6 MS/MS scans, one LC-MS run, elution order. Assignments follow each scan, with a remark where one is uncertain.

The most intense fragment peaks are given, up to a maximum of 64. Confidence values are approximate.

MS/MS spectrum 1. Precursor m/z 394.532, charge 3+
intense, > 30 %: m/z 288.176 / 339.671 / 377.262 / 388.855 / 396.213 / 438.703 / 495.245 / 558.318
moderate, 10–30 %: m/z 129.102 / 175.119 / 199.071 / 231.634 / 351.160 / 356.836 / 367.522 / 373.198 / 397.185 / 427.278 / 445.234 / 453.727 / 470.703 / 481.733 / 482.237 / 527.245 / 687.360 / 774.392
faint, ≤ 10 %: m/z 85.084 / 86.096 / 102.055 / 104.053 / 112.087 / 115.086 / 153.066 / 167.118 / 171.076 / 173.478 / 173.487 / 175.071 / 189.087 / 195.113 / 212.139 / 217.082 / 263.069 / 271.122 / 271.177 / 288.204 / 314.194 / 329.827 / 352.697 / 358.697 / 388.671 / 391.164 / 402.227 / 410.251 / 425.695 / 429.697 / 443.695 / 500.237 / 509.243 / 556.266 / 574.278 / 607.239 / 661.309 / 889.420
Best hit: KM(+15.99)DSEMRRL (98%)
Elemental formula: C46H84N16O16S2
Explained intensity: 50%
Bond coverage: 6 of 8
Protein: Angiomotin-like protein 2 (AMOTL2, Q9Y2J4)
Order taken from the database: M6-R7, R8-L9
Peaks accounted for:
y2+: 288.204
y4++: 288.176
y5++: 352.697
y6++: 396.213
y7++: 453.727
y8++: 527.245
b3+: 391.164
b5+: 607.239
y2-NH3+: 271.177
y3-NH3+: 427.278
y4-NH3+: 558.318
y5-NH3+: 687.360
y6-NH3+: 774.392
y7-NH3+: 889.420
y8-CH4SO++: 495.245
b2-CH4SO+: 212.139
parent-CH4SO+++: 373.198
parent-NH3+++: 388.855
imm L/I: 86.096
imm E: 102.055
imm M: 104.053
imm R-NH3: 112.087

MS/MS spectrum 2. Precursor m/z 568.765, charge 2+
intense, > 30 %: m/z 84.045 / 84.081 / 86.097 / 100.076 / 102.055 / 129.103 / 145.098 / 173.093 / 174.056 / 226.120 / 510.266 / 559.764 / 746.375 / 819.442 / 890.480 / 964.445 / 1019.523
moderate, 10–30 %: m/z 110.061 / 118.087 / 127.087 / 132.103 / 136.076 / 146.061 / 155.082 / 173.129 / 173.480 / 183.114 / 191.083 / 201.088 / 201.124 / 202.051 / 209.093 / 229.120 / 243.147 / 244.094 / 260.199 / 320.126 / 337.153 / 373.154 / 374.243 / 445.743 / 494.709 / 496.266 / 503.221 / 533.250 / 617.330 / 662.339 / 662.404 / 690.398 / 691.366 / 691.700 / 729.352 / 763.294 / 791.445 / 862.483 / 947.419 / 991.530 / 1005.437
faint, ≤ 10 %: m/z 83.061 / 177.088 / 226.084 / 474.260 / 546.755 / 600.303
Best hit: unassigned

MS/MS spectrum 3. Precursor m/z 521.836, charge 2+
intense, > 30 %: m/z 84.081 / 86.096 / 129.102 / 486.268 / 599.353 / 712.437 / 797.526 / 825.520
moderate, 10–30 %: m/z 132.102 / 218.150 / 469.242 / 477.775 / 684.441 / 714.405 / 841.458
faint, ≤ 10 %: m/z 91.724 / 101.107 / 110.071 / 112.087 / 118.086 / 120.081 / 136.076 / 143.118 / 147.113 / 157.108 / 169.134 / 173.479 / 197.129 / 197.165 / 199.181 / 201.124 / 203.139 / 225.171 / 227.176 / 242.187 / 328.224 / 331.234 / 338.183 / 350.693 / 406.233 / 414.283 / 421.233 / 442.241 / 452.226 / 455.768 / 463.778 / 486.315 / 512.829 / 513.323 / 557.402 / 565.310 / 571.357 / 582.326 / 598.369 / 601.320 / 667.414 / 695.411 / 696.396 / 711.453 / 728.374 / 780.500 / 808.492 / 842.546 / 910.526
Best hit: RLTDLLLKA (90%)
Elemental formula: C47H87N13O13
Explained intensity: 63%
Bond coverage: 4 of 8
Protein: Serine/threonine-protein kinase ULK1 (ULK1, O75385)
Order taken from the database: R1-D4, K8-A9
Peaks accounted for:
y2+: 218.150
y3+: 331.234
y5+: 557.402
b4+: 486.268
b5+: 599.353
b6+: 712.437
b7+: 825.520
y2-NH3+: 201.124
b4-NH3+: 469.242
b5-NH3+: 582.326
b6-NH3+: 695.411
b7-NH3+: 808.492
a5+: 571.357
a6+: 684.441
a7+: 797.526
parent-H2O++: 512.829
parent-NH3++: 513.323
int LL-CO: 199.181
int LL: 227.176
imm K-NH3: 84.081
imm L/I: 86.096
imm K: 101.107
imm R-NH3: 112.087
Another precursor seems to contribute: KLEETLPVI (2+, m/z 521.31): y1+ 132.102, b2+ 242.187, y3+ 328.224, b5+ 601.320, b6+ 714.405, b8+ 910.526

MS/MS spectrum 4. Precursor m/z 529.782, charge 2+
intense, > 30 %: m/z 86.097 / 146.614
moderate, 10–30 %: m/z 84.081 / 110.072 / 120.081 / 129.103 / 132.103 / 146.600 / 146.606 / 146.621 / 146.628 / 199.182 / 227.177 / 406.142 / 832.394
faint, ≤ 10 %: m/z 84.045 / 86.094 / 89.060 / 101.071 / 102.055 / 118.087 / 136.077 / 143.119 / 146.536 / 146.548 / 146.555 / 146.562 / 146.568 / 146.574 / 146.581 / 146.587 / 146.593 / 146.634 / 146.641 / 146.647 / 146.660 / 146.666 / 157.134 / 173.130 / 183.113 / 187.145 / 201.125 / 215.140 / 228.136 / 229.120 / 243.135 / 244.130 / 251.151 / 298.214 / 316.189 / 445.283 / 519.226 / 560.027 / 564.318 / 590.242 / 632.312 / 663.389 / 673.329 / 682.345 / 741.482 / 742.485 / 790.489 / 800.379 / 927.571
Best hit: not identified

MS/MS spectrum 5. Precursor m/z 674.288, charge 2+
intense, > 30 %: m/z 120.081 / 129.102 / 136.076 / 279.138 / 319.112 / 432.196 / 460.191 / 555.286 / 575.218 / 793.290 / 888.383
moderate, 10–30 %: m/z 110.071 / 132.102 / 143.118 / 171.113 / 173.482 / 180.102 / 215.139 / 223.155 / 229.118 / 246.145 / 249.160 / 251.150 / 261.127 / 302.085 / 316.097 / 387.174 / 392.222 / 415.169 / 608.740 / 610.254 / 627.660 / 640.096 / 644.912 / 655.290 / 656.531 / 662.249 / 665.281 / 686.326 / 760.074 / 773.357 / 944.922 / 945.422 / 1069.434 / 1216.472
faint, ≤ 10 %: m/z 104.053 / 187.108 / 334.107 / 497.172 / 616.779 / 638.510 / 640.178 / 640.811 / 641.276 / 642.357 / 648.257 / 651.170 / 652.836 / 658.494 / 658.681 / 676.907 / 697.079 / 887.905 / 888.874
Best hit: not identified

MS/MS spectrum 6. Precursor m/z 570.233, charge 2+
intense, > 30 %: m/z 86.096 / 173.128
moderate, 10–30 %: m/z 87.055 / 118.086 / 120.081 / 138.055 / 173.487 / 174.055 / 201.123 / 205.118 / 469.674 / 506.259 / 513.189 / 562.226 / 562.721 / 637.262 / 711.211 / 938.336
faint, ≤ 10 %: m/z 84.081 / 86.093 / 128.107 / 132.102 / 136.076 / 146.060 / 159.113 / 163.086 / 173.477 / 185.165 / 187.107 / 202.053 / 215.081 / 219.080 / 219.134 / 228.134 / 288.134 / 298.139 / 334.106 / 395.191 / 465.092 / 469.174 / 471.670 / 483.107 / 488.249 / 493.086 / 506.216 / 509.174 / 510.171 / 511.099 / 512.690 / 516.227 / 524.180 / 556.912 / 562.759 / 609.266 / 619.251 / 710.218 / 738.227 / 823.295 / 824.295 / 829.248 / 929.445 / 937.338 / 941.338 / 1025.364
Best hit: unassigned

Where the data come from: The biological material was derived from Homo sapiens. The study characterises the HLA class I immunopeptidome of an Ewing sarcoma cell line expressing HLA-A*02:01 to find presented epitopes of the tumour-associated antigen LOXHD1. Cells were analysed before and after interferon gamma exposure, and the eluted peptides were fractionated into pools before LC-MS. Experimental condition: run type: fraction series; strain: SK-N-MC expressing HLA-A*02:01; material: cells; health: Ewing sarcoma; treatment: interferon gamma; dose: 100 IU/mL; time: 24 h; extract: HLA class I peptides (bb7.2 immunoprecipitation); fraction: 4. No protease was added before measurement. Precursors were fragmented using HCD; instrument: Orbitrap Fusion.